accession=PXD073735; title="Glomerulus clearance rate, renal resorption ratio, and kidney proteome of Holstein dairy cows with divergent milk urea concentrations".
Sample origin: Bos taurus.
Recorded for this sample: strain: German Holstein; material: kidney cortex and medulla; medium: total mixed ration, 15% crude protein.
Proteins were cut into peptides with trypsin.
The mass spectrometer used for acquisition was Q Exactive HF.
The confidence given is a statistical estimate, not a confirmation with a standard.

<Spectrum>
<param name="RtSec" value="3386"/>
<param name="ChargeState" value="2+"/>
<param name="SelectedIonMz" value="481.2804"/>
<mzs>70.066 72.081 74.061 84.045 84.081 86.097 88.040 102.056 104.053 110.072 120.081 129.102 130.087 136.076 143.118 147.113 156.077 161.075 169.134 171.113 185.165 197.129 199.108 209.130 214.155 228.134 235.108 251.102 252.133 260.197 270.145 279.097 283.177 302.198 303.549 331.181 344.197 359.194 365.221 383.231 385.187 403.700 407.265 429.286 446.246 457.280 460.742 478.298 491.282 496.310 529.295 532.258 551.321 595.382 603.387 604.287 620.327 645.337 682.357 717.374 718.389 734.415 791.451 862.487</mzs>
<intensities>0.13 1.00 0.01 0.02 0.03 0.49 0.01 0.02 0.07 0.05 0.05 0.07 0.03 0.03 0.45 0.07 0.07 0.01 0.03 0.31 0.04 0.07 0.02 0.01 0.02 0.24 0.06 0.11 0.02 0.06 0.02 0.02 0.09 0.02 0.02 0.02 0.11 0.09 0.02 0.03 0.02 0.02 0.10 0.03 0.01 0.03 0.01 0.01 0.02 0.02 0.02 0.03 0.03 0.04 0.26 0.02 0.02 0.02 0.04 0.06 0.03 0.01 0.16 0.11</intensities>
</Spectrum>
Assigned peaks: 147.11 y1 +K; 260.20 y2 +L; 407.27 y3 +F; 603.39 y5 +PV; 302.20 y5^2+; 791.45 y7 +GM; 862.49 y8 +A; 171.11 b2 +VA; 228.13 b3 +G; 129.10 y1-18; 130.09 y1-17; 143.12 a2; 169.13 int PV-28; 197.13 int PV; 344.20 int PVF; 457.28 int PVFL; 70.07 imm P; 72.08 imm V; 84.08 imm K-17; 86.10 imm L/I; 104.05 imm M; 120.08 imm F
Top candidate: VAGMPVFLK (prob. 99%)
Modifications: none
Calculated monoisotopic mass: 960.5467 Da
Bonds covered: 7 of 8